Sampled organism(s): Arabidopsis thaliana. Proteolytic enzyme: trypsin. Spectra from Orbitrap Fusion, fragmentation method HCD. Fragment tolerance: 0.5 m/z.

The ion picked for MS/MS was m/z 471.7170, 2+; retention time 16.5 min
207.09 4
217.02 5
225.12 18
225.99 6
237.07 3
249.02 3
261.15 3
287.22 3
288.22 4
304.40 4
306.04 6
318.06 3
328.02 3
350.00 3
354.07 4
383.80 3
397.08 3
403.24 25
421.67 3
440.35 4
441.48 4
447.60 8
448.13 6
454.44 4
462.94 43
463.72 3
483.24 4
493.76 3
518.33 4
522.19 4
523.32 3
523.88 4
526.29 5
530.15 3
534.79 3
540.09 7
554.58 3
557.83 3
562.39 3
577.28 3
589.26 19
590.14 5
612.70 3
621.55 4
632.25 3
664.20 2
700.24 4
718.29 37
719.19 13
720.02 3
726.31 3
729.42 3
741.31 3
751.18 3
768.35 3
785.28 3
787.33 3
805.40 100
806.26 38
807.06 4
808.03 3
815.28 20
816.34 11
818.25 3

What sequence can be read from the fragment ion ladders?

The precursor at m/z 471.7170 with charge 2+ has a neutral mass of 941.419 Da.

From a start of water plus a proton (19.018), the y ions read from the C-terminal end:
y ion 403.24: +384.22 = an unassigned stretch
y ion 518.33: +115.09 = D
y ion 589.26: +70.93 = A
y ion 718.29: +129.03 = E
y ion 805.40: +87.11 = S
From the last y ion to the whole peptide (MH+): 137.03 = H

Reading from the N-terminal end, the b series starts at a proton (1.007):
b2 225.12: +224.11 = a mass that would fit H + S
b3 354.07: +128.95 = E
b ion 540.09: +186.02 = a mass that would fit W, or A + D, or E + G, or S + V
b ion 768.35: +228.26 = a mass that would fit D + L/I, or E + V, or M + P, or N + N
From the last b ion up to MH+ less water: 156.07 = R

Partial sequence: HSEAD<228.26>R.

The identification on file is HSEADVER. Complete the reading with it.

VE accounts for the 228.26 gap (calc. 228.111).
The whole peptide comes to 941.420 Da, against 941.419 measured.

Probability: 99%
Annotation: 207.09 [b2-H2O] | 225.12 [b2] | 354.07 [b3] | 403.24 [y3] | 462.94 [precursor-H2O++] | 518.33 [y4] | 522.19 [b5-H2O] | 540.09 [b5] | 589.26 [y5] | 590.14 [y5 13C] | 718.29 [y6] | 719.19 [y6 13C] | 768.35 [b7] | 787.33 [y7-H2O] | 805.40 [y7] | 806.26 [y7 13C]